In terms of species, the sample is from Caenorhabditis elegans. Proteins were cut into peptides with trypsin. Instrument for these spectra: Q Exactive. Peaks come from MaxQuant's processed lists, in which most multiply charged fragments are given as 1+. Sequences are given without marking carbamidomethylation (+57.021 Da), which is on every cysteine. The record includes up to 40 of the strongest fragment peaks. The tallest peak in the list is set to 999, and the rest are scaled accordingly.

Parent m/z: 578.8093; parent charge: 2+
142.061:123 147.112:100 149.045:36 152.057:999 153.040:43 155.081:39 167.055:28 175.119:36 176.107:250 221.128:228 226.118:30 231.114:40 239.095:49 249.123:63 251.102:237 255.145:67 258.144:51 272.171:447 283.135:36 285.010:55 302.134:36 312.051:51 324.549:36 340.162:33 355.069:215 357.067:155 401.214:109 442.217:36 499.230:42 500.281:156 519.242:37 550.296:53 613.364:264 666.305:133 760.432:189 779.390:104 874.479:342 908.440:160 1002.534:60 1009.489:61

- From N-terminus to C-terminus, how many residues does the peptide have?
  10 residues in total.

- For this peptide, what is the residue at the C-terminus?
  Arginine (R).

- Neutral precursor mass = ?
  The expression (m/z − 1.00728) × 2 evaluates to 1155.604 Da.

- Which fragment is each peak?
  155.081: b2, 175.119: y1, 255.145: a3, 272.171: y2, 340.162: int(PQN), 401.214: y3, 500.281: y4, 550.296: y9 2+, 613.364: y5, 760.432: y6, 874.479: y7, 1002.534: y8

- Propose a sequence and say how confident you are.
    GPQNFLVEPR	99%

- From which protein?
  Dynein heavy chain 1, axonemal (CELE_Y77E11A.7, U4PEX3), residues 219 to 228.

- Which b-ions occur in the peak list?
  b2.